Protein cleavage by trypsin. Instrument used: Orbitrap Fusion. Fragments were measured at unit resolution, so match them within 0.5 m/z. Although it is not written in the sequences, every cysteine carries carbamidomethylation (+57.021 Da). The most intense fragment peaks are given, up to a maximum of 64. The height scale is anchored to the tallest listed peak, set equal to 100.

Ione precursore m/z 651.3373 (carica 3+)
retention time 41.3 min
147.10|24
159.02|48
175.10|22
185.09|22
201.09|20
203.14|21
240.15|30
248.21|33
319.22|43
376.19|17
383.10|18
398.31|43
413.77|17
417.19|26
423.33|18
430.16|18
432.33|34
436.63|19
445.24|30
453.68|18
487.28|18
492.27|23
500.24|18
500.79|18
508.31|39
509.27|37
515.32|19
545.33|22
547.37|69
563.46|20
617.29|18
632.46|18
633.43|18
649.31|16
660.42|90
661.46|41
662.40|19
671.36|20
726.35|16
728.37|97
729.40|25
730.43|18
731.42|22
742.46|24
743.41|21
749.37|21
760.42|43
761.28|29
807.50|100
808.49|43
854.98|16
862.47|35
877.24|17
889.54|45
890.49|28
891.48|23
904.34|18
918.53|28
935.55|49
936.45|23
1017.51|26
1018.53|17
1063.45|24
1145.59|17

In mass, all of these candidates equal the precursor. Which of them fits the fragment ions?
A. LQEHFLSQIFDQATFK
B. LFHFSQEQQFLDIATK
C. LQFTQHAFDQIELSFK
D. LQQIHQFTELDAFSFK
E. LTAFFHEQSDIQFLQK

Choice B (LFHFSQEQQFLDIATK).

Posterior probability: 0.99
Matched peaks:
  147.10 y(1)
  248.21 y(2)
  319.22 y(3)
  398.31 b(3)
  432.33 y(4)
  445.24 b(7)²⁺
  500.24 b(8)-H2O²⁺
  545.33 b(4)
  547.37 y(5)
  632.46 b(5)
  660.42 y(6)
  661.46 y(6) isotope
  742.46 b(6)-H2O
  760.42 b(6)
  807.50 y(7)
  808.49 y(7) isotope
  889.54 b(7)
  890.49 b(7) isotope
  918.53 y(8)-NH3
  935.55 y(8)
  936.45 y(8) isotope
  1017.51 b(8)
  1018.53 b(8) isotope
  1145.59 b(9)